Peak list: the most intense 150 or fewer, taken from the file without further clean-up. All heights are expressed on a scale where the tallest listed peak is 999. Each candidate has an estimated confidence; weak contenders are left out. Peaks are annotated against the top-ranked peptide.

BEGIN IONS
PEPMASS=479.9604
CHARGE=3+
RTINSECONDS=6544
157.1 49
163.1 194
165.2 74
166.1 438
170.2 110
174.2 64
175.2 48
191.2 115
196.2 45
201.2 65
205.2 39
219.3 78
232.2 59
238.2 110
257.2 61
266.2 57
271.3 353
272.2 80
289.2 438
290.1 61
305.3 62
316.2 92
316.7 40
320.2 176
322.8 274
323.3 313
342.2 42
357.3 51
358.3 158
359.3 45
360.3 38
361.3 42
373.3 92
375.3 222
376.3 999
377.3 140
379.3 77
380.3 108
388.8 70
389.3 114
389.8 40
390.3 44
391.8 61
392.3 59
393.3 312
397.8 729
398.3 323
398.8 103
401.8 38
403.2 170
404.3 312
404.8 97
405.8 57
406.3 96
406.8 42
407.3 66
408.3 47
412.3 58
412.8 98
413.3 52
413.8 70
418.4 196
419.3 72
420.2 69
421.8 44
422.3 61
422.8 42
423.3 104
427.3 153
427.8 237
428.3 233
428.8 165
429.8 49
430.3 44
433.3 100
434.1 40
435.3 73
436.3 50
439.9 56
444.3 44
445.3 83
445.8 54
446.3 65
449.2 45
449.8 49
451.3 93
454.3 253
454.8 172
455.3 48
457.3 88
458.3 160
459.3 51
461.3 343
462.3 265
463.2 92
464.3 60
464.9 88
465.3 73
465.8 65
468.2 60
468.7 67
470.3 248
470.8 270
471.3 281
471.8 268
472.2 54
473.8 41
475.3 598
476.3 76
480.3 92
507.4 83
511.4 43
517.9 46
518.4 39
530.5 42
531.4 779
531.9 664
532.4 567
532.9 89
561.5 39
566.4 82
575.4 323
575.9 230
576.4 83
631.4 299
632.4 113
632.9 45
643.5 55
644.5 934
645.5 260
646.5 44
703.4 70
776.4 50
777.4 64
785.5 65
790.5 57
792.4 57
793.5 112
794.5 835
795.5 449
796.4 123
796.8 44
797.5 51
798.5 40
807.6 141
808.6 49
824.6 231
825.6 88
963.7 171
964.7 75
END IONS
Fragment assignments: y4²⁺ (238.2), y2-H2O (271.3), y2 (289.2), y5²⁺ (316.2), y3 (376.3), y3 iso1 (377.3), y6²⁺ (397.8), b4²⁺ (404.3), b1 (418.4), b1 iso1 (419.3), y7²⁺ (454.3), y4-NH3 (458.3), y4-NH3 iso1 (459.3), y4 (475.3), y4 iso1 (476.3), b2 (531.4), b6²⁺ (531.9), b7-H2O²⁺ (566.4), b7²⁺ (575.4), y5 (631.4), b3 (644.5), b3 iso1 (645.5), y6 (794.5), y6 iso1 (795.5), b4 (807.6), b4 iso1 (808.6), b5 (963.7), b5 iso1 (964.7)
Top hit: [iTRAQ8plex]-LLIYRVSNR
Match confidence: firm, 99%
Molecular formula: C58[13C]7H112N19[15N]O16
Error: -12.3 ppm
Matched intensity: 43%
Bond coverage: 7 of 8
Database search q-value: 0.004
Measured neutral mass: 1436.859 Da
Cleavage: one end was not made by the enzyme

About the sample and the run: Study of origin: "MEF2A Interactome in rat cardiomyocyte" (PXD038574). The sample was prepared from Rattus norvegicus. Recorded for this sample: strain: Sprague Dawley; material: primary neonatal cardiomyocytes; treatment: anti-Flag immunoprecipitation; medium: DMEM/F12 with 10% fetal bovine serum; mixed conditions: 3 Flag-MEF2A transfected and 3 non-transfected control IPs. Proteolytic enzyme: trypsin. Setup: Orbitrap Fusion, CID. MS2 resolution: low (0.5 m/z tolerance).